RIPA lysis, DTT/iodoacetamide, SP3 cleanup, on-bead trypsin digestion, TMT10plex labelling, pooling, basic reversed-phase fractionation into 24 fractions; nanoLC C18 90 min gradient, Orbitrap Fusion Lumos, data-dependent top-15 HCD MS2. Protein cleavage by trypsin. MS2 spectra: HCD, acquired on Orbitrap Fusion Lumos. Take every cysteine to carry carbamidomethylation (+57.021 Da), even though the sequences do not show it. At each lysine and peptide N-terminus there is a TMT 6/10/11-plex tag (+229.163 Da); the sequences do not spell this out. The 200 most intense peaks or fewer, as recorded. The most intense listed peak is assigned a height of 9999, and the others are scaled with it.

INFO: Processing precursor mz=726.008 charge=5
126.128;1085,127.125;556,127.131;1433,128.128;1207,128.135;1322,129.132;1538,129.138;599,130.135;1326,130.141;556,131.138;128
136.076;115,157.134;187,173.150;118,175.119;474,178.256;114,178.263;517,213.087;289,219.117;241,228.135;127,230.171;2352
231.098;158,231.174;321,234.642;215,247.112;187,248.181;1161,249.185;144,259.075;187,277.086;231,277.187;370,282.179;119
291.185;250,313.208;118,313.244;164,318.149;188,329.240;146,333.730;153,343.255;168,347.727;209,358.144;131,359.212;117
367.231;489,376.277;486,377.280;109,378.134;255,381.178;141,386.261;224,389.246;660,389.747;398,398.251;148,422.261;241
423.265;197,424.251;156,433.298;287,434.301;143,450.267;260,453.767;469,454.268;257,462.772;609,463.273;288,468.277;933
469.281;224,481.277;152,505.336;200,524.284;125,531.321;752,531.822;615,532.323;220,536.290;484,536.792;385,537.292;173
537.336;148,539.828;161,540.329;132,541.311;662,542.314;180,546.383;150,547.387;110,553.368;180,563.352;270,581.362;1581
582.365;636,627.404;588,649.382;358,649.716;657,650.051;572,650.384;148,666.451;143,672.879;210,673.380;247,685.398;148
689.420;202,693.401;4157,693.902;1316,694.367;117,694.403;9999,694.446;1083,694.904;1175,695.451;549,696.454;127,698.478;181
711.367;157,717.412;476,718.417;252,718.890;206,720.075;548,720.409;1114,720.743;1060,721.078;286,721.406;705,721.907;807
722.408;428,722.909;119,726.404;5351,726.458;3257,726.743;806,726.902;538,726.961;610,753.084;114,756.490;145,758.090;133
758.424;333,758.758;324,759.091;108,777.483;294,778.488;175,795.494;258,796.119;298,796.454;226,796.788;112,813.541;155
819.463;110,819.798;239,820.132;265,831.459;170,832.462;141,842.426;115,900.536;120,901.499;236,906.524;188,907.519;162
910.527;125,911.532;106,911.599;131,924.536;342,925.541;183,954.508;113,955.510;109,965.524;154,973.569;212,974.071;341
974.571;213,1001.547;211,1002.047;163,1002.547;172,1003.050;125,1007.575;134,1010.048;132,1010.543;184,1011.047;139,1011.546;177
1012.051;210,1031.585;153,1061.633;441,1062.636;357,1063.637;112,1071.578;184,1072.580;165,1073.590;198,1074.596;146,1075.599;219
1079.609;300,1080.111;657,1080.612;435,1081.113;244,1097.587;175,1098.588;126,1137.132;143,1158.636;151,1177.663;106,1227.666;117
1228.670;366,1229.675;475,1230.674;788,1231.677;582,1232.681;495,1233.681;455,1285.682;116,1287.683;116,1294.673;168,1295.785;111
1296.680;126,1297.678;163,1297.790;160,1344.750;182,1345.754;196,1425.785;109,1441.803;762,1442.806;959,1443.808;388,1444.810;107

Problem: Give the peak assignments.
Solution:
y1 +R	175.119
y5	541.311
y7 +YK	1061.633
y7++	531.321
y10 +PAD	1344.750
y10++	672.879
y11 +P	1441.803
y11+++	481.277
y13++ +FK	973.569
y13+++	649.382
y15++ +PD	1079.609
y15+++	720.075
y16+++ +N	758.090
y18+++ +AL	819.463
y20+++ +M(+15.99)V	901.499
b1 +H	367.231
b2 +T	468.277
b2++	234.642
b3 +L	581.362
b3++	291.185
b4 +I	694.446
b4++	347.727
b5 +T	795.494
b5++	398.251
b6 +E	924.536
b6++	462.772
b7 +M(+15.99)	1071.578
b7++	536.290
y5-NH3	524.284
y9-NH3	1230.674
b2-H2O	450.267
b3-H2O	563.352
b3-H2O++	282.179
b5-H2O	777.483
b5-H2O++	389.246
b6-H2O	906.524
b6-H2O++	453.767
b7-CH4SO	1007.575
a3	553.368
a4	666.451
M(+15.99)VA internal	318.149
TEM(+15.99) internal	378.134
PPAD internal	381.178
PDFK internal	717.412
imm. Y	136.076
intact tag	230.171
reporter ion	126.128
reporter ion	127.125
reporter ion	127.131
reporter ion	128.128
reporter ion	128.135
reporter ion	129.132
reporter ion	129.138
reporter ion	130.135
reporter ion	130.141
reporter ion	131.138
intact tag 13C	231.174
b5-H2O++ 13C	389.747
b6-H2O++ 13C	454.268
b6++ 13C	463.273
b2 13C	469.281
y7++ 13C	531.822
y7++ 13C2	532.323
b7++ 13C	536.792
b7++ 13C2	537.292
y5 13C	542.314
b3 13C	582.365
y13+++ 13C	649.716
y13+++ 13C2	650.051
y13+++ 13C3	650.384
y10++ 13C	673.380
b4 13C	695.451
b4 13C2	696.454
PDFK internal 13C	718.417
y15+++ 13C	720.409
y15+++ 13C2	720.743
y15+++ 13C3	721.078
y16+++ 13C	758.424
y16+++ 13C2	758.758
y16+++ 13C3	759.091
b5-H2O 13C	778.488
y18+++ 13C	819.798
y18+++ 13C2	820.132
b6 13C	925.541
y13++ 13C	974.071
y13++ 13C2	974.571
y7 13C	1062.636
y7 13C2	1063.637
b7 13C	1072.580
b7 13C2	1073.590
b7 13C3	1074.596
y15++ 13C	1080.111
y15++ 13C2	1080.612
y15++ 13C3	1081.113
y9-NH3 13C	1231.677
y9-NH3 13C2	1232.681
y9-NH3 13C3	1233.681
y10 13C	1345.754
y11 13C	1442.806
y11 13C2	1443.808
y11 13C3	1444.810

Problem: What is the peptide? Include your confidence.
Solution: HTLITEM(+15.99)VALNPDFKPPADYKPPATR 0.99

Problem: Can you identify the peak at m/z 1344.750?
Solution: Ion y10 is the peak at m/z 1344.750: the last 10 residues (PADYKPPATR), charge 1+.

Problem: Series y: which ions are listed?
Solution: y1, y5, y7, y10, y11, y13, y15, y16, y18 and y20.

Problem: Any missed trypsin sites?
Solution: None were missed.

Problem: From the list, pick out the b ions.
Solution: b1, b2, b3, b4, b5, b6 and b7.